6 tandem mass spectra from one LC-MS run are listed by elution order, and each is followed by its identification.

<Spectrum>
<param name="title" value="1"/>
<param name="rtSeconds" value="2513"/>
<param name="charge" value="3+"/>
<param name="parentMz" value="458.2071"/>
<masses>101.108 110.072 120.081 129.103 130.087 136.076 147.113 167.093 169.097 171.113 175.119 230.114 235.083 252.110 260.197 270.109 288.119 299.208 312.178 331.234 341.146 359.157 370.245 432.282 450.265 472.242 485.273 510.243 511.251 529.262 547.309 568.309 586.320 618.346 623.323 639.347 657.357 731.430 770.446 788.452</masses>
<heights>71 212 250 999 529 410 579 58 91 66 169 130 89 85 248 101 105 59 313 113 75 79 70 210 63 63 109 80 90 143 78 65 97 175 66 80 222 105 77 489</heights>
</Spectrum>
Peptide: NHGTEFLM[Oxidation]DHR
Confidence: highly likely
PTMs: oxidation on M8 | Monoisotopic mass: 1371.5990 Da | Precursor error: +0.4 ppm | Protein: Asparagine--tRNA ligase (asnS, P67571) | Taxon: Staphylococcus aureus
Marked peaks:
- immonium H, 110.07
- immonium F, 120.08
- y(1), 175.12
- b(2)-NH3, 235.08
- b(2), 252.11
- y(2), 312.18
- y(4)-CH4SO, 510.24
- y(5)-CH4SO, 623.32
Further peaks fit a co-eluting peptide: KGLADTALK, charge 2, m/z 458.78; its peaks: y(1) 147.11, y(2) 260.20, b(3) 299.21, y(3) 331.23, b(4) 370.25, y(4) 432.28, b(5) 485.27, y(5) 547.31, b(6) 586.32, y(6) 618.35, b(7) 657.36, y(7) 731.43, b(8) 770.45, y(8) 788.45

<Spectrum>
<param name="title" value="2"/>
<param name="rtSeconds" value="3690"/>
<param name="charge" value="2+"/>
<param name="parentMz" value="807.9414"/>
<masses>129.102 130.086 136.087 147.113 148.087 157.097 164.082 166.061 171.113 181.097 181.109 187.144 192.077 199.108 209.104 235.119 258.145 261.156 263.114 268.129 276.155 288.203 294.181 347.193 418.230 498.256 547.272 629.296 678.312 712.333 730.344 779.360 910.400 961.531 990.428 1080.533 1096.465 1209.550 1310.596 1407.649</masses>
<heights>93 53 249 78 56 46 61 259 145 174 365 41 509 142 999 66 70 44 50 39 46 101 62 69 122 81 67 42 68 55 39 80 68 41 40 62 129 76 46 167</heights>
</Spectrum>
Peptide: VGAPTVEGATVTATVNK
Confidence: highly likely
PTMs: none | Monoisotopic mass: 1613.8625 Da | Precursor error: +3.6 ppm | Protein: Large ribosomal subunit protein bL21 (rplU, Q93EP0) | Taxon: Staphylococcus aureus
Marked peaks:
- a(2), 129.10
- y(1)-NH3, 130.09
- y(1), 147.11
- b(2), 157.10
- y(2), 261.16
- y(10), 961.53

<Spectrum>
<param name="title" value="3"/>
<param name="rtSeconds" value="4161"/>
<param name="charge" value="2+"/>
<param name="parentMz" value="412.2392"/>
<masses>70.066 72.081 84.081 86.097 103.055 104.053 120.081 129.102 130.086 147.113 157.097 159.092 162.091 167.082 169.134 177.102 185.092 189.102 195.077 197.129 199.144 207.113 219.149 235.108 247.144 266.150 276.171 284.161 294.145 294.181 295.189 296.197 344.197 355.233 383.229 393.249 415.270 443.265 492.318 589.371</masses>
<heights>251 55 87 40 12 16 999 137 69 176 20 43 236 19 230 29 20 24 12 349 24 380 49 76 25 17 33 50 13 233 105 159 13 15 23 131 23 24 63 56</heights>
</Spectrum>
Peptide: FSPVVFK
Confidence: almost certain
PTMs: none | Monoisotopic mass: 822.4640 Da | Precursor error: -0.2 ppm
Marked peaks:
- immonium P, 70.07
- immonium V, 72.08
- immonium K-NH3, 84.08
- immonium F, 120.08
- y(1)-H2O, 129.10
- y(1)-NH3, 130.09
- y(1), 147.11
- SP-CO internal, 157.10
- SP-H2O internal, 167.08
- PV-CO internal, 169.13
- SP internal, 185.09
- PV internal, 197.13
- VV internal, 199.14
- a(2), 207.11
- VF-CO internal, 219.15
- b(2), 235.11
- VF internal, 247.14
- SPV-H2O internal, 266.15
- y(2)-H2O, 276.17
- SPV internal, 284.16
- y(2), 294.18
- y(5)++, 295.19
- PVV internal, 296.20
- SPVV internal, 383.23
- y(3), 393.25
- PVVF internal, 443.27
- y(4), 492.32
- y(5), 589.37

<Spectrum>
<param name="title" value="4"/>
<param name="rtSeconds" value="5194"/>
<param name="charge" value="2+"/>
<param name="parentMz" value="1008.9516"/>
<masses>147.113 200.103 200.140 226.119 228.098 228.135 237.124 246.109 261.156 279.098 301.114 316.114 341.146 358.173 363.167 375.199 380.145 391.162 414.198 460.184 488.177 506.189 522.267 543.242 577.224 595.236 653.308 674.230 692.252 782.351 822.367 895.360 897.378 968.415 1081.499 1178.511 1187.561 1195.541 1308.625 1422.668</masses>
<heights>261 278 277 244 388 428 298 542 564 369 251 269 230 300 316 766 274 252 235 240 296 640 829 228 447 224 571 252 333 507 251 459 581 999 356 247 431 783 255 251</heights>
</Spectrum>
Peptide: SGTYDANINIADEMFNNK
Confidence: almost certain
PTMs: none | Monoisotopic mass: 2015.8895 Da | Precursor error: -0.4 ppm | Protein: Clumping factor B (clfB, Q99R07) | Taxon: Staphylococcus aureus
Marked peaks:
- y(1), 147.11
- NI-CO internal, 200.14
- b(3)-H2O, 228.10
- NI internal, 228.14
- b(3), 246.11
- y(2), 261.16
- YD internal, 279.10
- DAN internal, 301.11
- ADE internal, 316.11
- y(3)-NH3, 358.17
- y(3), 375.20
- TYD internal, 380.15
- b(4)-H2O, 391.16
- DANI internal, 414.20
- b(5)-H2O, 506.19
- y(4), 522.27
- b(6)-H2O, 577.22
- b(6), 595.24
- y(5), 653.31
- b(7)-NH3, 692.25
- y(6), 782.35
- b(8), 822.37
- y(7), 897.38
- y(8), 968.42
- y(9), 1081.50
- y(10)-NH3, 1178.51
- y(10), 1195.54
- y(11), 1308.63
- y(12), 1422.67

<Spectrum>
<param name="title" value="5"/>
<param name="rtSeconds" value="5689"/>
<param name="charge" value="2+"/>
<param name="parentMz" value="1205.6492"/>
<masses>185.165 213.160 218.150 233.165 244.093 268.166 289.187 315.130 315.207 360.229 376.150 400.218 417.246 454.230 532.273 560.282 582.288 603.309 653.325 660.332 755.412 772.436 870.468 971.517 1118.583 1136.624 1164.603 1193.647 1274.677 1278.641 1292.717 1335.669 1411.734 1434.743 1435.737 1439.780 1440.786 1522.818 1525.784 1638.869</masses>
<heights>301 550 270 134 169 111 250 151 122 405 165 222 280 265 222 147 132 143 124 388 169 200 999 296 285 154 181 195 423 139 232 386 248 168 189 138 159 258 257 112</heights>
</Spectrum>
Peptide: IVFLNNAINHGVFTPLGADQAAK
Confidence: almost certain
PTMs: none | Monoisotopic mass: 2409.2805 Da | Precursor error: +1.4 ppm | Protein: PTS system mannitol-specific EIICB component (mtlA, Q99SA3) | Taxon: Staphylococcus aureus
Marked peaks:
- a(2), 185.17
- b(2), 213.16
- y(2), 218.15
- DQ internal, 244.09
- PLG internal, 268.17
- y(3), 289.19
- ADQ internal, 315.13
- b(3), 360.23
- y(4)-NH3, 400.22
- y(4), 417.25
- PLGAD internal, 454.23
- y(5), 532.27
- PLGADQ internal, 582.29
- y(6), 603.31
- y(7), 660.33
- b(7)-NH3, 755.41
- b(7), 772.44
- y(9), 870.47
- y(10), 971.52
- y(11), 1118.58
- b(10), 1136.62
- b(11), 1193.65
- y(13), 1274.68
- b(12), 1292.72
- y(14), 1411.73
- b(13), 1439.78
- b(13) isotope, 1440.79
- b(14)-H2O, 1522.82
- y(15), 1525.78
- y(16), 1638.87

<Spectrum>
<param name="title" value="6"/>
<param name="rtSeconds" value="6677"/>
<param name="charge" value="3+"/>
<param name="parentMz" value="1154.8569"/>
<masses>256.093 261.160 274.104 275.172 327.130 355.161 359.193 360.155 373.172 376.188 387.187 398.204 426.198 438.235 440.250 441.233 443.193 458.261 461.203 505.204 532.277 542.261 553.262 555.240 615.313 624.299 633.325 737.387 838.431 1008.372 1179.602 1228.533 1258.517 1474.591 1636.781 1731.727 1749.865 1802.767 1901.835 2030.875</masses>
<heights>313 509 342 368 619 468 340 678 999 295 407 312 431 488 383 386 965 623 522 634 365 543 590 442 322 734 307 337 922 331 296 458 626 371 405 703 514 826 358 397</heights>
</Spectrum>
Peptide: VGTDIFLC[Carbamidomethyl]TPDNVEVAGSITDHIENMEHSFD
Confidence: highly likely
PTMs: carbamidomethylation on C8 | Monoisotopic mass: 3461.5392 Da | Precursor error: +2.8 ppm | Protein: Cell division protein SepF (sepF, Q9ZHA2) | Taxon: Staphylococcus aureus
Marked peaks:
- GTD-H2O internal, 256.09
- GTD internal, 274.10
- PDN internal, 327.13
- b(4)-H2O, 355.16
- GSIT internal, 359.19
- b(4), 373.17
- DIF internal, 376.19
- GTDI internal, 387.19
- PDNV internal, 426.20
- y(4), 505.20
- PDNVE internal, 555.24
- b(6)-H2O, 615.31
- b(6), 633.33
- y(8), 1008.37
- y(22)++, 1228.53
- y(10), 1258.52
- y(12), 1474.59
- y(15), 1731.73
- y(16), 1802.77
- y(17), 1901.84
- y(18), 2030.88

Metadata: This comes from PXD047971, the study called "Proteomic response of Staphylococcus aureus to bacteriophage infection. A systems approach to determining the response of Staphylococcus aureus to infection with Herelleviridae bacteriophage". The sample was taken from Staphylococcus aureus. The sample: strain: SA191REV (sequence type 239); material: cells; medium: LB. Digestion: trypsin. Spectra from Q Exactive HF.